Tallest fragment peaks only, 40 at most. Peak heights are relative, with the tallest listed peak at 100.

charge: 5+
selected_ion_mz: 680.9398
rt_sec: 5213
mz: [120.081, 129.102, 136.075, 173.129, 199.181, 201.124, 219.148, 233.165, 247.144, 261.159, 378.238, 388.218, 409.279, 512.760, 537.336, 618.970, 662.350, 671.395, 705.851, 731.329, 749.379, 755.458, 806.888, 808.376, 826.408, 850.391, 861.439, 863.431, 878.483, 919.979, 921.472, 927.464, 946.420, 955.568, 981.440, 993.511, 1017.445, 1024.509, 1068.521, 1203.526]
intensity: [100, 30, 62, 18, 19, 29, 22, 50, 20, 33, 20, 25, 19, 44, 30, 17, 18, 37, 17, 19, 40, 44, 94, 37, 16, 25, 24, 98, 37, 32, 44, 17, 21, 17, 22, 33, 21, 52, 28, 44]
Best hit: YPPSVAESDAADIVFLIDSSDAMKPDGIAHIR, probability 90%
PTMs: none; Chemical formula: C150H234N38O50S; Calculated monoisotopic mass: 3399.6657 Da; Precursor error: -0.9 ppm; Backbone bonds with an ion: 11 of 31; Stretches of unproven order: Y1-D9, A11-D12, I13-V14, D21-K24, P25-R32
Annotation:
120.081  F immonium
136.075  Y immonium
219.148  int VF-CO
233.165  int FL-CO
247.144  int VF
261.159  int FL
662.350  y12^2
705.851  y13^2
749.379  y14^2
806.888  y15^2
863.431  y16^2
878.483  y8
919.979  y17^2
946.420  b9
993.511  y18^2
1017.445  b10
1203.526  b12

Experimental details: The sample is from Rattus norvegicus. The enzyme used for digestion was trypsin. Acquired on Orbitrap Fusion with HCD.